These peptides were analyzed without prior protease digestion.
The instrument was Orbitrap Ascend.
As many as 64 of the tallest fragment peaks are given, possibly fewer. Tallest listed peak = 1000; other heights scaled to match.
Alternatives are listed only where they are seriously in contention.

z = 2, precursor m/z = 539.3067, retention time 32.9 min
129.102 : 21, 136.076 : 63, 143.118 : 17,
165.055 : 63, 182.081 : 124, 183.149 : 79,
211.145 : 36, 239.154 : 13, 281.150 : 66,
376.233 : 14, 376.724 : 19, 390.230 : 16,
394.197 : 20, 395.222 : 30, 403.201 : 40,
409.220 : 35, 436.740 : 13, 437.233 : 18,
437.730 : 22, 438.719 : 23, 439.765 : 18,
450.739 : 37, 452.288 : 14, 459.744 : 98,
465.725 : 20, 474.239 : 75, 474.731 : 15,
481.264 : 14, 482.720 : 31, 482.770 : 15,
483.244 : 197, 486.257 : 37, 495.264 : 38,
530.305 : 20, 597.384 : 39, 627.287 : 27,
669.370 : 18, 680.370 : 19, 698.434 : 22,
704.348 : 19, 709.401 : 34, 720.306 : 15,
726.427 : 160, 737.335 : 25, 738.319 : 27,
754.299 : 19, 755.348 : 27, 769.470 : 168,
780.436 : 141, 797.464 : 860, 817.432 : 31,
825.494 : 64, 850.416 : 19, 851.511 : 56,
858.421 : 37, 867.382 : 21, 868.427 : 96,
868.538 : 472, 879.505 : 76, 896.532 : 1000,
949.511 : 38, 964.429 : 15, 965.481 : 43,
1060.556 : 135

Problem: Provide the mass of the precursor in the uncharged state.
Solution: Take the m/z, subtract 1.00728, multiply what remains by 2, and you get 1076.599 Da.

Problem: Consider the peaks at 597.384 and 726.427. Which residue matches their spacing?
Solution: The peaks are 129.043 apart, matching glutamate (E) with residue mass 129.043.

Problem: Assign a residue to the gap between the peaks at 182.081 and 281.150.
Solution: The step is 99.069; valine (V) has residue mass 99.068 and matches it.

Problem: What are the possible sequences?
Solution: KARIQEAVY
How sure: 99%

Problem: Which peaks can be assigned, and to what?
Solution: immonium Y 136.076, y1 182.081, y2 281.150, b7-H2O++ 390.230, b8-H2O++ 439.765, prec-H2O++ 530.305, b5 597.384, a6 698.434, b6-NH3 709.401, b6 726.427, a7 769.470, b7-NH3 780.436, b7 797.464, a8 868.538, b8-NH3 879.505, b8 896.532, y8 949.511
Likely interfering peptide: LPLQNNHTAA [z=2] - b2 211.145, b4 452.288, y6 627.287, b6 680.370, y7 755.348, b7 817.432, y8 868.427, y9 965.481